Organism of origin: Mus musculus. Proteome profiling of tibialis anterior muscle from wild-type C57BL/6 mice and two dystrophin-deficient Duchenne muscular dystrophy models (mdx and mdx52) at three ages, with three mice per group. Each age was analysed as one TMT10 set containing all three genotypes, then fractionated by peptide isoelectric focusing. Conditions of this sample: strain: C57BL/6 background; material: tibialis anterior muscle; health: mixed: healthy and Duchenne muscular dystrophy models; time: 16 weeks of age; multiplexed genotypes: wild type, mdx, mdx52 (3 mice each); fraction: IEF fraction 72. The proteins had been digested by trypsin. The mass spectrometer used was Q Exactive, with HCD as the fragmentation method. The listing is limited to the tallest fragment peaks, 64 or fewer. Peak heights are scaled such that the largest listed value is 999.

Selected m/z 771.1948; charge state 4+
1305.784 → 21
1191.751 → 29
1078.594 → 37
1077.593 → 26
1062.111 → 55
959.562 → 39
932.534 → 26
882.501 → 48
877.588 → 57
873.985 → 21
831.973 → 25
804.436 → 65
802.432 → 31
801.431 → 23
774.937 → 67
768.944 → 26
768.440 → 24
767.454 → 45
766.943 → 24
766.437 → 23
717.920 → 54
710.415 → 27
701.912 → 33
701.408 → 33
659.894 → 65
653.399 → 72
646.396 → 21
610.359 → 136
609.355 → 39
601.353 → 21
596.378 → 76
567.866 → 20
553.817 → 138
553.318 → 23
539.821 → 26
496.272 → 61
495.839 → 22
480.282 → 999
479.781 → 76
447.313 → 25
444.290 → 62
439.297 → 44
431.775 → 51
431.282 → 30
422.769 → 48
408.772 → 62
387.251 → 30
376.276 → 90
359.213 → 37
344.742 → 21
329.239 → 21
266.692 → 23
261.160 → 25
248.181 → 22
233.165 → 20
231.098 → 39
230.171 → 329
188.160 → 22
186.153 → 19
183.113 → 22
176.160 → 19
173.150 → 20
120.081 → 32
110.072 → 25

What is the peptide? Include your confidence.
(+229.16)-EK(+229.16)GADFLVTEVENGGSLGSK(+229.16)K(+229.16) (secure, 99%)

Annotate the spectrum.
376.276 y1; 877.588 y4; 439.297 y4^2+; 495.839 y5^2+; 567.866 y7^2+; 1191.751 y8; 596.378 y8^2+; 1305.784 y9; 653.399 y9^2+; 717.920 y10^2+; 767.454 y11^2+; 831.973 y12^2+; 882.501 y13^2+; 1062.111 y16^2+; 359.213 b1; 387.251 b3^2+; 422.769 b4^2+; 959.562 b5; 480.282 b5^2+; 553.817 b6^2+; 610.359 b7^2+; 659.894 b8^2+; 710.415 b9^2+; 774.937 b10^2+; 873.985 y13-17^2+; 601.353 b7-18^2+; 701.408 b9-18^2+; 766.943 p-17^4+; 231.098 internal TE; 233.165 internal FL-28; 261.160 internal FL; 120.081 immonium F; 230.171 whole tag; 701.912 b9-18^2+ iso1

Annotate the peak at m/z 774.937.
m/z 774.937: b10^2+, the first 10 residues (EKGADFLVTE), charge 2+.